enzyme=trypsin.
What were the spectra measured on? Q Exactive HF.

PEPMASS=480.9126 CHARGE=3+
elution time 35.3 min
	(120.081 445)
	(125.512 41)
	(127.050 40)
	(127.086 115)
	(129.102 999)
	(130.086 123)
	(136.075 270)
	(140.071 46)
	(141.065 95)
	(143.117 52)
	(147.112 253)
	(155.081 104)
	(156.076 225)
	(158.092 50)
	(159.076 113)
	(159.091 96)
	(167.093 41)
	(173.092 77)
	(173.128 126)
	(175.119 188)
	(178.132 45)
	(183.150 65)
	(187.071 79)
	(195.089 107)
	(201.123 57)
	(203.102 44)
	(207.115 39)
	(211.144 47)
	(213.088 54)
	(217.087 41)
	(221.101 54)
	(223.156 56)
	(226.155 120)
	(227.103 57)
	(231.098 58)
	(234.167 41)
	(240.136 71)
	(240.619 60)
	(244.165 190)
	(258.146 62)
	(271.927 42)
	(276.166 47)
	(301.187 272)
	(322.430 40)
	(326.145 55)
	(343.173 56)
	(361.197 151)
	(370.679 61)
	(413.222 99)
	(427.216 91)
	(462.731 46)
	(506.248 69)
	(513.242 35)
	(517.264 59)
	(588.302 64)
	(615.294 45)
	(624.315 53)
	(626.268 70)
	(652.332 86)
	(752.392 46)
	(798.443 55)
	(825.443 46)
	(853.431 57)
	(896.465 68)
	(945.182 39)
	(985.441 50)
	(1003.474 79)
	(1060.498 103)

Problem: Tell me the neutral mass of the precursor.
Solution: First m/z − 1.00728, then × 3: 1439.716 Da.

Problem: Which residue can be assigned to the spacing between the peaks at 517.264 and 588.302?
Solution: It works out to 71.038, which fits alanine (A) (residue mass 71.037).

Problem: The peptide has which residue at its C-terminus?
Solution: Lysine [K].

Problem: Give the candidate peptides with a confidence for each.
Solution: HGERYPLASEGPK
Chance of being right: 99%
Could also be: nothing close

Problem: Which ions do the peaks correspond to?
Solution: y1-H2O+ = 129.102 | y3+ = 301.187 | imm(Y) = 136.075 | y1+ = 147.112 | y2+ = 244.165 | y1-NH3+ = 130.086 | y2-H2O+ = 226.155 | b2+ = 195.089 | b7++ = 427.216 | y12++ = 652.332 | b5-NH3+ = 626.268 | b9++ = 506.248 | y6+ = 588.302 | b6++ = 370.679 | b4++ = 240.619 | y5+ = 517.264 | b7+ = 853.431 | internal GER = 343.173 | y8+ = 798.443 | b8++ = 462.731 | a2+ = 167.093

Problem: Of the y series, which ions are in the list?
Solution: y1, y2, y3, y5, y6, y8 and y12.

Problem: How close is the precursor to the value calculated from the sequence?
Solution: The calculated m/z comes out at 480.9125, for an error of +0.2 ppm.